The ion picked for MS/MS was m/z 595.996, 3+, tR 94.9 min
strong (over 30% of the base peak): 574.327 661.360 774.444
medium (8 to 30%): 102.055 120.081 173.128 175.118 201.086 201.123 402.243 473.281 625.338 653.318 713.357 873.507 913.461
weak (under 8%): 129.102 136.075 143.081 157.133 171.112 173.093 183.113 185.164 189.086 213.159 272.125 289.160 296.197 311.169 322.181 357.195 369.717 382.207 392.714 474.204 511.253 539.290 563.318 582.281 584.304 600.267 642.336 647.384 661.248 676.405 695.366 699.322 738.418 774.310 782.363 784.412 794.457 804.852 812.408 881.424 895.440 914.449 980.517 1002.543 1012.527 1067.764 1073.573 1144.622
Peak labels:
y1	175.118
y2	289.160
y3	402.243
y4	473.281
y5	574.327
y6	661.360
y7	774.444
y8	873.507
y9	1002.543
y11	1144.622
b2	201.123
b7	642.336
b9	784.412
b10	913.461
b11	1012.527
y6-H2O++	322.181
b2-H2O	183.113
b3-H2O	296.197
b8-H2O	695.366
b10-H2O	895.440
a2	173.128
int. AA	143.081
int. IG	171.112
int. TA	173.093
int. VI-CO	185.164
int. ST	189.086
int. AE	201.086
int. VI	213.159
int. AAE	272.125
imm. E	102.055
Possible sequences:
- LSIGAAEAAEVISTALNR (secure, 99%)
Chemical formula: C76H132N22O27 | Intensity explained: 71% | Bonds covered: 11 of 17 | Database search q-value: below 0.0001 | Protein: Alpha-mannosidase (Mp_4g13950, A0AAF6B9P5) | Position in protein: 450-467 | Taxon: Marchantia polymorpha | Order not fixed by the main ion series: L1-S2, I3-E7

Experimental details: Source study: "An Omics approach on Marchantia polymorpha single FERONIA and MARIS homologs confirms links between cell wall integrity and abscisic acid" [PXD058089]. Organism: Marchantia polymorpha. Sample conditions: run type: fraction series; material: thallus with rhizoids; pooled conditions: Tak-1, Tak-2, Mpfer-1, Mpmri-1; extract: strong cation exchange fractionation; fraction: SCX fraction 8. enzyme=trypsin. Recorded with HCD fragmentation (instrument: Q Exactive Plus).